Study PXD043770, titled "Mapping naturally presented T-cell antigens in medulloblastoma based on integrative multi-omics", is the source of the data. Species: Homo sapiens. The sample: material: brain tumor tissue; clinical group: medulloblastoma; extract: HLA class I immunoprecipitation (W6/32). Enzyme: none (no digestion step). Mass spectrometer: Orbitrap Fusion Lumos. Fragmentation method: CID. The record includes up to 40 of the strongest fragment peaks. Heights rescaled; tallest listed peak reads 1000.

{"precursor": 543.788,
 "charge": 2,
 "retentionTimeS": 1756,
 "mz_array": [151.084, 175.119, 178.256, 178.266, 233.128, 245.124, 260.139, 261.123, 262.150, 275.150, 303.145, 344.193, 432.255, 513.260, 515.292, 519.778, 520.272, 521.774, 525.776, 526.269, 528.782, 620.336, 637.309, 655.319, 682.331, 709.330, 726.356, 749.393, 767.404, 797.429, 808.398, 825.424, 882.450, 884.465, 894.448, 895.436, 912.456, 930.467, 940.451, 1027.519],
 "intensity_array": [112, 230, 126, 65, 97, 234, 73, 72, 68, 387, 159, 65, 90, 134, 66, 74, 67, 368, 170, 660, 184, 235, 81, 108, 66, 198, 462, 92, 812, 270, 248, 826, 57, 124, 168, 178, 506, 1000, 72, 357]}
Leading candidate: RYFSTAVSR (99%)
Modified residues: none
Molecular formula: C48H75N15O14
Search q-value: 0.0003
From protein: HLA class I histocompatibility antigen, alpha chain F (HLA-F, P30511)
Position in protein: 27-35
Species: Homo sapiens
Stretches of unproven order: S4-T5
Peak annotations: 175.119 (y1); 245.124 (y2-NH3); 262.150 (y2); 303.145 (b2-NH3); 344.193 (y3-NH3); 432.255 (y4); 515.292 (y5-H2O); 620.336 (y6); 637.309 (b5-H2O); 655.319 (b5); 709.330 (b6-NH3); 726.356 (b6); 749.393 (y7-H2O); 767.404 (y7); 797.429 (a7); 808.398 (b7-NH3); 825.424 (b7); 884.465 (a8); 894.448 (b8-H2O); 895.436 (b8-NH3); 912.456 (b8); 930.467 (y8)